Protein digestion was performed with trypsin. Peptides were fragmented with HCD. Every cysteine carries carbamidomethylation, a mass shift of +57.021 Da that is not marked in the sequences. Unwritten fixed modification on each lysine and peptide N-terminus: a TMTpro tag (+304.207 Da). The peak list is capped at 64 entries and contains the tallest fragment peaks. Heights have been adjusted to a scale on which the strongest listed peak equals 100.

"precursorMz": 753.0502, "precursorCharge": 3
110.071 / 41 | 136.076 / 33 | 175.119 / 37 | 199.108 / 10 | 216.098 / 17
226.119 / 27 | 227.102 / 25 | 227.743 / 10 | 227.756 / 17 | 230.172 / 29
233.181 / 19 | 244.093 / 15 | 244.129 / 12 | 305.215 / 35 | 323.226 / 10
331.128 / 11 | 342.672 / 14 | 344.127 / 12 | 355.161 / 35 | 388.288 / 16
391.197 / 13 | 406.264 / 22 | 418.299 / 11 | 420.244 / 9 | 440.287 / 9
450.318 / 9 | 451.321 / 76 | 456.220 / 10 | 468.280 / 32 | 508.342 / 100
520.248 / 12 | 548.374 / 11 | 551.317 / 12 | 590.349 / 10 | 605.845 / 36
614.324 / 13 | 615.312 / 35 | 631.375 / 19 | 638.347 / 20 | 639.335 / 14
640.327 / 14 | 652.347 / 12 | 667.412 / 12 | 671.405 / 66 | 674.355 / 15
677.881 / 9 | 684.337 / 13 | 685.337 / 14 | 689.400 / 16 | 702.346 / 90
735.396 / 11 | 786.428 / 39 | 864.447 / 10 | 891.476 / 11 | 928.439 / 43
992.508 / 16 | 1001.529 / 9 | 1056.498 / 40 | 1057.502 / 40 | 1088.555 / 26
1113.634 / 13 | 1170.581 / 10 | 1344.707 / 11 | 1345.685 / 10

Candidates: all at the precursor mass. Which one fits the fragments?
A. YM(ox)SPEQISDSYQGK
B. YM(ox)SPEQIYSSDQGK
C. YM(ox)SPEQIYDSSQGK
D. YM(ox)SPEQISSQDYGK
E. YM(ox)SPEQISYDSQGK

Select D (YM(ox)SPEQISSQDYGK).

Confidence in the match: 0.99
Assignments: y1 at 451.321, y2 at 508.342, y3 at 671.405, y4 at 786.428, y6 at 1001.529, y7 at 1088.555, b1 at 468.280, b2 at 615.312, b3 at 702.346, b5 at 928.439, b6 at 1056.498, b2-CH4SO at 551.317, b3-CH4SO at 638.347, b3-H2O at 684.337, b4-CH4SO at 735.396, b5-CH4SO at 864.447, b6-CH4SO at 992.508, a1 at 440.287, a3 at 674.355, int. PE-CO at 199.108, int. SQ at 216.098, int. PE at 227.102, int. QD at 244.093, int. SQD at 331.128, int. PEQ at 355.161, imm(Y) at 136.076, whole tag at 305.215, b6 iso1 at 1057.502